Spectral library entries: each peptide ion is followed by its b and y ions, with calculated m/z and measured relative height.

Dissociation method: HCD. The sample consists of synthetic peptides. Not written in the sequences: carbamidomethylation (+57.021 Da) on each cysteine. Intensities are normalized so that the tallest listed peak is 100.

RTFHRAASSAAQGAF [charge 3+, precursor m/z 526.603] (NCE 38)
166.086 100 = y1
237.123 9 = y2
420.733 2 = b7++
464.249 4 = b8++
507.765 11 = b9++
542.283 3 = b4
543.284 62 = b10++
578.802 65 = b11++
642.831 37 = b12++
671.342 92 = b13++
706.861 16 = b14++
738.342 3 = y8

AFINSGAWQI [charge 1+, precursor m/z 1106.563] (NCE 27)
219.113 20 = b2
260.160 33 = y2
332.197 12 = b3
446.240 62 = y3
517.277 5 = y4
533.272 23 = b5
574.298 9 = y5
590.293 26 = b6
661.330 100 = y6
775.373 16 = y7
847.410 72 = b8
888.457 9 = y8
975.468 50 = b9

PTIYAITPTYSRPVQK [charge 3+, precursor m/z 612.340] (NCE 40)
147.113 38 = y1
199.108 100 = b2
275.171 9 = y2
312.192 18 = b3
471.293 17 = y4
475.255 10 = b4
489.772 5 = y8++
538.298 45 = y9++
546.292 21 = b5
588.822 14 = y10++
627.394 4 = y5
659.376 4 = b6
714.426 22 = y6
731.390 3 = b13++
877.489 28 = y7
978.537 29 = y8
1075.589 94 = y9
1176.637 32 = y10
1289.721 6 = y11
1360.758 5 = y12